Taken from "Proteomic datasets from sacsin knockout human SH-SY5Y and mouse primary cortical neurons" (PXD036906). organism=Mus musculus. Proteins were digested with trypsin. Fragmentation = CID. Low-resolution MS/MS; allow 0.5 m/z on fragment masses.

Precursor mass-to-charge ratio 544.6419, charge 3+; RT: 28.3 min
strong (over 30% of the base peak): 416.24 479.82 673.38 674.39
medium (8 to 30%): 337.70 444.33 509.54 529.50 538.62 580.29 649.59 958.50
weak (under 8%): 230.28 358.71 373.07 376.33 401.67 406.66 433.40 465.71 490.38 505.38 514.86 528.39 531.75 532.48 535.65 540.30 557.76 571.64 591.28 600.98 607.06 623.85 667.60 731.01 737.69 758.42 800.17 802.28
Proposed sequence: [TMT6plex]-GGAAASSVGAPSGGK[TMT6plex] - 0.99
Modified residues: a TMT 6/10/11-plex tag on the N-terminus and a TMT 6/10/11-plex tag on K15 | Formula: C63[13C]8H120N18[15N]2O23 | Error: -0.3 ppm | Bonds covered: 8 of 14
Explained peaks: 337.70: y5^2; 376.33: y1; 433.40: y2; 444.33: b9^2; 479.82: b10^2; 490.38: y3; 528.39: b11^2; 529.50: y10-18^2 or a5; 538.62: y10^2; 673.38: y14^2; 674.39: y5; 958.50: b10